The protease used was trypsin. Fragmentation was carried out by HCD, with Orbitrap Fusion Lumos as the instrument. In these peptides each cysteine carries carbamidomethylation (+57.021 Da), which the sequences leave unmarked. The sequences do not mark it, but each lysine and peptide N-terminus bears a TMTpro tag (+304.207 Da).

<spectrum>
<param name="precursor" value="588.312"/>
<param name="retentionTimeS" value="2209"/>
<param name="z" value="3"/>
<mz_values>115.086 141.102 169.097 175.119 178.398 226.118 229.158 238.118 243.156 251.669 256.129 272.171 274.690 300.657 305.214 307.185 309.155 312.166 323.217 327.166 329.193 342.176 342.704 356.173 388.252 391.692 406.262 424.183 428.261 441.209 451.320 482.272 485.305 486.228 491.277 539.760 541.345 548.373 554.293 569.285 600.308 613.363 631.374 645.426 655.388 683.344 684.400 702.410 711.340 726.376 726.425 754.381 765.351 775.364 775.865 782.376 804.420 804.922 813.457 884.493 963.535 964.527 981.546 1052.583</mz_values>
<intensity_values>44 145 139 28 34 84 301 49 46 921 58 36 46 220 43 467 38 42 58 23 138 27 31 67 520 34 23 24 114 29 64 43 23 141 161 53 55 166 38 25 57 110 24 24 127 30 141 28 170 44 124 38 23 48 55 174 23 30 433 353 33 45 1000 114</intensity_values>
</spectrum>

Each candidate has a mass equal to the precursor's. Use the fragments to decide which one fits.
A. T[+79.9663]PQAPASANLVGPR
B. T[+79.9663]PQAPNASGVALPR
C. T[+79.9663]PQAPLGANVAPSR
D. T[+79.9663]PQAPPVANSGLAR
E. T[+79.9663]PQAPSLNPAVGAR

A

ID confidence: very high
Marked peaks:
175.119: y1
272.171: y2
329.193: y3
428.261: y4
541.345: y5
655.388: y6
726.425: y7
813.457: y8
884.493: y9
981.546: y10
491.277: y10++
1052.583: y11
486.228: b1
711.340: b3
782.376: b4
312.166: y3-NH3
963.535: y10-H2O
964.527: y10-NH3
482.272: y10-H2O++
485.305: b2-H3PO4
613.363: b3-H3PO4
684.400: b4-H3PO4
765.351: b4-NH3
683.344: a3
754.381: a4
141.102: AP-CO internal
169.097: AP internal
226.118: PQ internal
238.118: PAS-H2O internal
256.129: PAS internal
327.166: APAS internal
441.209: PASAN internal
554.293: PASANL internal
305.214: cleaved tag